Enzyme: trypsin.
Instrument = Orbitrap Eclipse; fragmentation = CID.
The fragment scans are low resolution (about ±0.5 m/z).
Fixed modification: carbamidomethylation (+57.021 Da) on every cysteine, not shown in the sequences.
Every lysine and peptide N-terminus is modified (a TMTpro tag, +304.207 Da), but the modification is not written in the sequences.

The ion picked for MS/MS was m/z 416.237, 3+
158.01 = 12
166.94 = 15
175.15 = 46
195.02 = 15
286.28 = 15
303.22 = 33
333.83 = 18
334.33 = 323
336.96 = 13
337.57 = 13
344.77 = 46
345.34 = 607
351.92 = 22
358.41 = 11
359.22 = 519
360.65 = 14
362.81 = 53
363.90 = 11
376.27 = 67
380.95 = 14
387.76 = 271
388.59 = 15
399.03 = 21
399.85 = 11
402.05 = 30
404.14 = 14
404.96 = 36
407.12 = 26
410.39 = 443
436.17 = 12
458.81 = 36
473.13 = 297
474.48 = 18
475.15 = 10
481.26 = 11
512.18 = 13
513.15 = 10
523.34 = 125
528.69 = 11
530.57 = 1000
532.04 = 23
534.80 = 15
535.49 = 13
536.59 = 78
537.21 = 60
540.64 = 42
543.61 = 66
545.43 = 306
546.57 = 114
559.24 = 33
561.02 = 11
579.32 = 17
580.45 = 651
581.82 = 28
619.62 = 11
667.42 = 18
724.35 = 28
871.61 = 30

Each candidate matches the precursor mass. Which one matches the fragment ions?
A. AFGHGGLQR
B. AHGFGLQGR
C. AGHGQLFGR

A. Counting the matched b and y ions gives 16 for A, 11 for B and 5 for C.

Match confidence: confident, 99%
Ions assigned: 175.15 [y1], 303.22 [y2], 334.33 [y6^2+], 359.22 [b4^2+], 362.81 [y7^2+], 376.27 [b1], 387.76 [b5^2+], 410.39 [p-H2O^3+], 473.13 [b7^2+], 523.34 [b2], 580.45 [b3], 724.35 [y7], 871.61 [y8]